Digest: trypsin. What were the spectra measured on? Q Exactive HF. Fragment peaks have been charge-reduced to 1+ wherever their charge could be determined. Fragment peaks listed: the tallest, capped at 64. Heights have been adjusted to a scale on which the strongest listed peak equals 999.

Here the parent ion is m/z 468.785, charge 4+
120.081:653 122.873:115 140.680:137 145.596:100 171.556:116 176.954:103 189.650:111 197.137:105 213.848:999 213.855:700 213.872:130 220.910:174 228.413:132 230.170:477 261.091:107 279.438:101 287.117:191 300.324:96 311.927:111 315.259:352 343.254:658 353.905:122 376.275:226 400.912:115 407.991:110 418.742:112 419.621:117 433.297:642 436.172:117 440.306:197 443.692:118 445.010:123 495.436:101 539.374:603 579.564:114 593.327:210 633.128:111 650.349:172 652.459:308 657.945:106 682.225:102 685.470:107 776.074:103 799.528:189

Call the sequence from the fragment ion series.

The precursor at m/z 468.785 with charge 4+ has a neutral mass of 1871.111 Da.

y series read C-terminus first; origin at water plus a proton (19.018):
y1 376.275: +357.257 = K(+229.16)
y2 433.297: +57.022 = G
y3 593.327: +160.030 = C(+57.02)
y4 650.349: +57.022 = G
From the final y ion to the full peptide (MH+): 1221.77 = an unread stretch

Reading from the N-terminal end, the b series starts at a proton (1.007):
b1 343.254: +342.247 = L/I with the terminal +229.16
b2 440.306: +97.052 = P
b3 539.374: +99.068 = V
b4 652.459: +113.085 = L/I
b5 799.528: +147.069 = F

From b 799.528, y 650.349 and the neutral mass: 423.25 = an unread stretch

These singly charged ions give only part of the sequence: [+229.1629]-LPVLF(423.25 Da)GC[+57.0215]GK[+229.1629]. Any L could be I.

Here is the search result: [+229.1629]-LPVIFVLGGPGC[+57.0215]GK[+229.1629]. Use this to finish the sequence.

VLGGP accounts for the 423.25 gap (calc. 423.248).
The peptide's calculated mass is 1871.111 Da.

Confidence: 99%
Matched peaks:
m/z 376.275: y1
m/z 433.297: y2
m/z 593.327: y3
m/z 650.349: y4
m/z 343.254: b1
m/z 440.306: b2
m/z 539.374: b3
m/z 652.459: b4
m/z 799.528: b5
m/z 315.259: a1
m/z 120.081: imm F
m/z 230.170: whole tag